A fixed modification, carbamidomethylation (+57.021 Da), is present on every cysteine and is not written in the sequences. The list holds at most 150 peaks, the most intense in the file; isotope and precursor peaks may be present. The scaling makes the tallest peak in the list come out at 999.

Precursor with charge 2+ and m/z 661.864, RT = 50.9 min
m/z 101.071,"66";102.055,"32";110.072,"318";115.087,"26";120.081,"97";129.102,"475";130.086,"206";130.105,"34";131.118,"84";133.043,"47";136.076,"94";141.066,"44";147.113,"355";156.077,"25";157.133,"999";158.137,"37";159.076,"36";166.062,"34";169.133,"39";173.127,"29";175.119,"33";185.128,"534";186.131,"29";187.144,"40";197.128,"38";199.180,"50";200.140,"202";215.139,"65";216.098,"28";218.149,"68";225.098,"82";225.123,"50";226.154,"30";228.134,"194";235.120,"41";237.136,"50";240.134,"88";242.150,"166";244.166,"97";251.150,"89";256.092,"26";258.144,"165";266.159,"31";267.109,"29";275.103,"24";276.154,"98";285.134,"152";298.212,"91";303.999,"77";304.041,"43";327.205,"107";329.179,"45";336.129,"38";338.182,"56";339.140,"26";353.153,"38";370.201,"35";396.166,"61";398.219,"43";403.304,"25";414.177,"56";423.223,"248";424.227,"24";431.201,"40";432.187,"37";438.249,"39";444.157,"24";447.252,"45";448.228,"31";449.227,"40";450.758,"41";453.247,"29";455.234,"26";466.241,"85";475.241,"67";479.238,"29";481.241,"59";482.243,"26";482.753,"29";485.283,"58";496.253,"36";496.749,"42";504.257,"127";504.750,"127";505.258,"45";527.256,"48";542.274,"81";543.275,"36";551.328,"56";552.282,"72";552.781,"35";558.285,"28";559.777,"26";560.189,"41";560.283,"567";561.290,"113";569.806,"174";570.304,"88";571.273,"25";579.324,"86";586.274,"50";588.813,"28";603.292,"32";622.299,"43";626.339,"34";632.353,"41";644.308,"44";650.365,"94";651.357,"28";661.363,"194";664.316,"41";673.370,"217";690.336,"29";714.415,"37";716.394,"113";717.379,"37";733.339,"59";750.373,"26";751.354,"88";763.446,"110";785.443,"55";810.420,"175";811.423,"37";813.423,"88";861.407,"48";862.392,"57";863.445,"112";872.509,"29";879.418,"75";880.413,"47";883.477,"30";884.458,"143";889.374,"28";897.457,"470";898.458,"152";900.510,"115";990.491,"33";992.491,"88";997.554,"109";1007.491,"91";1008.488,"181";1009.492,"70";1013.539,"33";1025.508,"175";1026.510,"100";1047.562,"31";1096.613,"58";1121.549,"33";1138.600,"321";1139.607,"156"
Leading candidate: AILQSHIHFEK
Reliability: 0.99
Monoisotopic mass: 1321.7143 Da
Order not shown by the fragments: none
Labelled peaks: 101.071 imm Q, 102.055 imm E, 110.072 imm H, 120.081 imm F, 129.102 y1-H2O, 130.086 y1-NH3, 130.105 y1-H2O M+1, 147.113 y1, 157.133 a2, 158.137 a2 M+1, 185.128 b2, 186.131 b2 M+1, 216.098 internal-QS, 225.098 internal-SH, 242.150 internal-LQ, 251.150 internal-HI, 258.144 y2-H2O, 276.154 y2, 285.134 internal-HF, 298.212 b3, 338.182 internal-SHI, 396.166 internal-HFE-H2O, 398.219 internal-IHF, 414.177 internal-HFE, 423.223 y3, 424.227 y3 M+1, 449.227 y7²⁺, 450.758 b8²⁺, 466.241 internal-LQSH, 475.241 internal-SHIH, 504.257 y8-H2O²⁺, 504.750 y8-NH3²⁺, 542.274 y4-H2O, 543.275 y4-H2O M+1, 560.283 y4, 561.290 y4 M+1, 569.806 y9²⁺, 570.304 y9²⁺ M+1, 588.813 b10²⁺, 626.339 y10²⁺, 632.353 b6-H2O, 650.365 b6, 673.370 y5, 763.446 b7, 810.420 y6, 811.423 y6 M+1, 872.509 a8, 883.477 b8-NH3, 897.457 y7, 898.458 y7 M+1, 900.510 b8, 1007.491 y8-H2O, 1008.488 y8-NH3, 1009.492 y8-NH3 M+1, 1025.508 y8, 1026.510 y8 M+1, 1047.562 b9, 1138.600 y9, 1139.607 y9 M+1

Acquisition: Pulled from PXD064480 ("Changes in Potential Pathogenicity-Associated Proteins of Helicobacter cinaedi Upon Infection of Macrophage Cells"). Species: Helicobacter cinaedi CCUG 18818 = ATCC BAA-847. Conditions of this sample: strain: ATCC BAA-847. Digestion was done with trypsin. Instrument | Q Exactive HF.